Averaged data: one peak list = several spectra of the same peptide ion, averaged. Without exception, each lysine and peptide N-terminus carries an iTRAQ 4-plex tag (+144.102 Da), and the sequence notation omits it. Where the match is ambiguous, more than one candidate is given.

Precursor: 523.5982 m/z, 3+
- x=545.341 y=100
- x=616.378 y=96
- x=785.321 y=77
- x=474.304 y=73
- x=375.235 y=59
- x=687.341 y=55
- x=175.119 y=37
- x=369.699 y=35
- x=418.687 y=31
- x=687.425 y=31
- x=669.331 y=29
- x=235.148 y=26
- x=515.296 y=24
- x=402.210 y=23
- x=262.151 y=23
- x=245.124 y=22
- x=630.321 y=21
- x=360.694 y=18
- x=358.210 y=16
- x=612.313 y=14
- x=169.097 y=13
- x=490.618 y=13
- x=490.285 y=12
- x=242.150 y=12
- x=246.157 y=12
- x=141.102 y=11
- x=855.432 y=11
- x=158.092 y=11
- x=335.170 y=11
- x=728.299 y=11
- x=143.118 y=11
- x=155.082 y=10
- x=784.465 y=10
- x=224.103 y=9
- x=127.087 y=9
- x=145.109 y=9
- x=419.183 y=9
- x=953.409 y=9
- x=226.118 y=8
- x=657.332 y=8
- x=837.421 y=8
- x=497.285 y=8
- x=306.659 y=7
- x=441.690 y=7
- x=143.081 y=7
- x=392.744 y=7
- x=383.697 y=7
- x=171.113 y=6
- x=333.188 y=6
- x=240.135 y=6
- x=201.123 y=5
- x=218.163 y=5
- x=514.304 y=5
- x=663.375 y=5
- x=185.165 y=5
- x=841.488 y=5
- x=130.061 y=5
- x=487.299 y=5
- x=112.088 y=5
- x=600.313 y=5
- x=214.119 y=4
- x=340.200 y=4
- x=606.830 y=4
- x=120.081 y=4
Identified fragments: imm R-NH3 = 112.088, int(GP-CO) = 127.087, int(PA-CO) = 141.102, int(AA) = 143.081, int(AV-CO) = 143.118, cleaved tag = 145.109, int(GP) = 155.082, y1-NH3 = 158.092, int(PA) = 169.097, int(AV) = 171.113, y1 = 175.119, int(LS) = 201.123, int(AAA) = 214.119, a1 = 218.163, int(GPA) = 226.118, int(PAA) = 240.135, int(AAV) = 242.150, y2-NH3 = 245.124, b1 = 246.157, y2 = 262.151, b2 = 333.188, y3-NH3 = 358.210, y3 = 375.235, b3-H3PO4 = 402.210, y4 = 474.304, b4-H3PO4 = 515.296, y5 = 545.341, y6 = 616.378, b5-H3PO4 = 630.321, b6-H3PO4 = 687.341, b5 = 728.299, y8 = 784.465, b6 = 785.321, y9 = 841.488, b8-H3PO4 = 855.432, b8 = 953.409
Top candidate: TSS[Phospho]LDGPAAAVLSR
Probability: 0.95
PTMs: phosphorylation on S3
Formula: C60[13C]3H110N18[15N]O25P
Protein: Rho GTPase-activating protein 22 (Arhgap22, Q8BL80)
Taxon: Mus musculus

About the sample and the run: This one is from Mus musculus. Peptides were fragmented with HCD.